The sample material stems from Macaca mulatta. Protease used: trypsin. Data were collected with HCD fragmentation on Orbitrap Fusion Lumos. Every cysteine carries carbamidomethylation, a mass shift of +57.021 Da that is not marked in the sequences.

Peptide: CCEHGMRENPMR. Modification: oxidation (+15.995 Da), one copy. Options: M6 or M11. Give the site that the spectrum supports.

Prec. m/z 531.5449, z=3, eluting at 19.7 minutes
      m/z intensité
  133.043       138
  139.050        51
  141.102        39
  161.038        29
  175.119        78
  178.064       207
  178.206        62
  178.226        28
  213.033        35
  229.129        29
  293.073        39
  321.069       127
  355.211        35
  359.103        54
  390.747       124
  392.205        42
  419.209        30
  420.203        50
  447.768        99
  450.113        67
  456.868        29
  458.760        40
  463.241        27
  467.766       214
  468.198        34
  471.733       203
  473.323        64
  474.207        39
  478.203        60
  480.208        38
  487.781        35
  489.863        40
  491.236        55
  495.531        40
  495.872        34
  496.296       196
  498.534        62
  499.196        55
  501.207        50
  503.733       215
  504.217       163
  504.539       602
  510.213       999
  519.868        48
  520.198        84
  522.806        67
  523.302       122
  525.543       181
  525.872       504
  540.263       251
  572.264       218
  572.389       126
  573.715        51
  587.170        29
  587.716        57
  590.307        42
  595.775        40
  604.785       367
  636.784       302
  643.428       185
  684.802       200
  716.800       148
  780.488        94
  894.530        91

CCEHGMRENPM[+15.9949]R, modified at M11. The observation of y3+ at 419.209 and b9++ at 587.716 is consistent with M11 and inconsistent with M6.

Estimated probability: 0.98
Fragment matches:
precursor-CH4SO+++	510.213
precursor-NH3+++	525.872
y10-CH4SO++	604.785
y10++	636.784
y9-CH4SO++	540.263
y9++	572.264
y8++	503.733
y8-CH4SO++	471.733
y11-CH4SO++	684.802
precursor-H2O+++	525.543
y11++	716.800
a1+	133.043
b2+	321.069
y1+	175.119
b3+	450.113
y11+++	478.203
b9++	587.716
a2+	293.073
y3-CH4SO+	355.211
y3+	419.209
b4+	587.170